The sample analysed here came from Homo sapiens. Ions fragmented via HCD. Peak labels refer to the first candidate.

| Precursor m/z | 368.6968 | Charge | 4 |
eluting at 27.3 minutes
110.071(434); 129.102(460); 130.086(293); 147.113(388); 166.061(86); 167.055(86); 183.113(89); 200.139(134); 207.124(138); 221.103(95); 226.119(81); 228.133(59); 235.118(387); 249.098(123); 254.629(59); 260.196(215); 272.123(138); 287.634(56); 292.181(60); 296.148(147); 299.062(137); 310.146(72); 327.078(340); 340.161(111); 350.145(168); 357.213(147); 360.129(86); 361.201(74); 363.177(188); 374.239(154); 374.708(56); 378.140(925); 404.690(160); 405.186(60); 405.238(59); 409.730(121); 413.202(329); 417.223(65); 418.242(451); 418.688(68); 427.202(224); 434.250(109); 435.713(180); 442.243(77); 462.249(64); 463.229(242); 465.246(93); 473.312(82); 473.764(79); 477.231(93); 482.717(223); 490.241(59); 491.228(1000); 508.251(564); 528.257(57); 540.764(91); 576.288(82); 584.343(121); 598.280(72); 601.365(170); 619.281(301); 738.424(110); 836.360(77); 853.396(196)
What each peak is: y(1) +K at 147.113, y(2) +I at 260.196, y(3) +N at 374.239, y(4) +V at 473.312, y(5) +Q at 601.365, y(6) +H at 738.424, y(7)^2 +P at 418.242, y(1)-H2O at 129.102, y(1)-NH3 at 130.086, y(3)-NH3 at 357.213, y(5)-NH3 at 584.343, y(6)-NH3^2 at 361.201, y(7)-NH3^2 at 409.730, b(3)-H2O at 378.140, b(4)-H2O at 491.228, b(5)-H2O at 619.281, b(5)-H2O^2 at 310.146, b(7)-H2O at 853.396, b(7)-H2O^2 at 427.202, b(9)-H2O^2 at 540.764, b(10)-NH3^2 at 598.280, QV-CO internal at 200.139, PH-CO internal at 207.124, QP internal at 226.119, QV internal at 228.133, PH internal at 235.118, QPH internal at 363.177, PHQV internal at 462.249, EHLQ internal at 508.251, PHQVN internal at 576.288, immonium H at 110.071
Rank 1: EEHLQPHQVNIK (0.99)
Mods: none
Formula: C64H102N20O20
Calculated mass: 1470.7579 Da
Precursor mass error: +0.1 ppm
Bonds covered: 7 of 11
Species: Homo sapiens
Residues the ladder does not order: E1-Q5